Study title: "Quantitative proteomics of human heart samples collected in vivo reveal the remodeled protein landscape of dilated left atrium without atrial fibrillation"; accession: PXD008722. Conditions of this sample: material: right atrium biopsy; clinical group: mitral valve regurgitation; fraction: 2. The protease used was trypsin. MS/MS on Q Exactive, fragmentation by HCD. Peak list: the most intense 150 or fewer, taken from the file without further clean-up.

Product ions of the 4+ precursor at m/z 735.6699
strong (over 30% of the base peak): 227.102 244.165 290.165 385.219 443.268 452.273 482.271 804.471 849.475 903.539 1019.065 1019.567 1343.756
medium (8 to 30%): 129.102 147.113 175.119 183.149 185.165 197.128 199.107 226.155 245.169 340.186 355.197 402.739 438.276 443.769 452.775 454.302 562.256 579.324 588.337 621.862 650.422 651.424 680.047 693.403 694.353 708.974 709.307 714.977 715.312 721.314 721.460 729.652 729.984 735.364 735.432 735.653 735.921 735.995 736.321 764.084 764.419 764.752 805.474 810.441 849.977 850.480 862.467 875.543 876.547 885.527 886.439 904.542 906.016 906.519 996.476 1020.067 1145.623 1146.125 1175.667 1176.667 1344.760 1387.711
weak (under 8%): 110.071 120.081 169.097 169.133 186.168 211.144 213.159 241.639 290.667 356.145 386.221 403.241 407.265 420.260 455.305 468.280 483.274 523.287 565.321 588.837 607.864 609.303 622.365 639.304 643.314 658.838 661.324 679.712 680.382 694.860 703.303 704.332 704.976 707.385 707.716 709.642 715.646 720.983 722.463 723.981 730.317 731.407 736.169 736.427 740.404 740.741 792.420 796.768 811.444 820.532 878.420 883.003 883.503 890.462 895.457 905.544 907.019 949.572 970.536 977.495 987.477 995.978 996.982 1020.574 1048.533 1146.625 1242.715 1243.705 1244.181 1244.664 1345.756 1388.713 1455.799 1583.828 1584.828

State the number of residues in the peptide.
It has 27 residues.

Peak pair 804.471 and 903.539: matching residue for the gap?
It works out to 99.068, which fits valine (V) (residue mass 99.068).

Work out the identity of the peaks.
147.113 -> y1 +K | 244.165 -> y2 +P | 454.302 -> y4 +PI | 650.422 -> y6 +PV | 721.460 -> y7 +A | 820.532 -> y8 +V | 949.572 -> y9 +E | 1175.667 -> y11 +PE | 588.337 -> y11^2 | 1343.756 -> y13 +PA | 849.475 -> y16^2 +PEK | 906.016 -> y17^2 +L | 970.536 -> y18^2 +E | 1019.065 -> y19^2 +P | 679.712 -> y19^3 | 385.219 -> b3 +RVE | 482.271 -> b4 +P | 241.639 -> b4^2 | 579.324 -> b5 +P | 290.165 -> b5^2 | 804.471 -> b7 +PK | 402.739 -> b7^2 | 903.539 -> b8 +V | 452.273 -> b8^2 | 565.321 -> b10^2 +PE | 1242.715 -> b11 +L | 621.862 -> b11^2 | 883.003 -> b16^2 | 707.385 -> b19^3 +PEE | 740.404 -> b20^3 +V | 1145.623 -> b21^2 +A | 764.084 -> b21^3 | 129.102 -> y1-18 | 226.155 -> y2-18 | 120.081 -> b2-17^2 | 885.527 -> b8-18 | 443.268 -> b8-18^2 | 875.543 -> a8 | 731.407 -> parent-17^4 | 169.097 -> internal PA | 169.133 -> internal VP-28 | 183.149 -> internal LP-28 | 197.128 -> internal VP | 199.107 -> internal EP-28 | 211.144 -> internal LP | 227.102 -> internal EP | 340.186 -> internal PEL | 355.197 -> internal PEK | 356.145 -> internal PEE | 407.265 -> internal PVPI | 420.260 -> internal PPPK | 468.280 -> internal LPEK | 523.287 -> internal PEKPA | 245.169 -> y2 iso1 | 290.667 -> b5^2 iso1 | 386.221 -> b3 iso1 | 403.241 -> b7^2 iso1 | 443.769 -> b8-18^2 iso1 | 452.775 -> b8^2 iso1 | 455.305 -> y4 iso1 | 483.274 -> b4 iso1 | 588.837 -> y11^2 iso1 | 622.365 -> b11^2 iso1 | 651.424 -> y6 iso1 | 680.047 -> y19^3 iso1 | 680.382 -> y19^3 iso2 | 707.716 -> b19^3 iso1 | 722.463 -> y7 iso1 | 740.741 -> b20^3 iso1 | 764.419 -> b21^3 iso1 | 764.752 -> b21^3 iso2 | 805.474 -> b7 iso1 | 849.977 -> y16^2 iso1 | 850.480 -> y16^2 iso2 | 876.547 -> a8 iso1 | 883.503 -> b16^2 iso1 | 904.542 -> b8 iso1 | 905.544 -> b8 iso2 | 906.519 -> y17^2 iso1 | 907.019 -> y17^2 iso2 | 1019.567 -> y19^2 iso1 | 1020.067 -> y19^2 iso2 | 1020.574 -> y19^2 iso3 | 1146.125 -> b21^2 iso1 | 1146.625 -> b21^2 iso2 | 1176.667 -> y11 iso1 | 1344.760 -> y13 iso1 | 1345.756 -> y13 iso2

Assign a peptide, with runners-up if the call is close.
RVEPPPKVPELPEKPAPEEVAPVPIPK
Confidence: secure

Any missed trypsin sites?
2, located after R1 and K7.

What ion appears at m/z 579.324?
The ion at m/z 579.324 is b5, corresponding to the first 5 residues (RVEPP), charge 1+.

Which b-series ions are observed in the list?
b3, b4, b5, b7, b8, b10, b11, b16, b19, b20 and b21.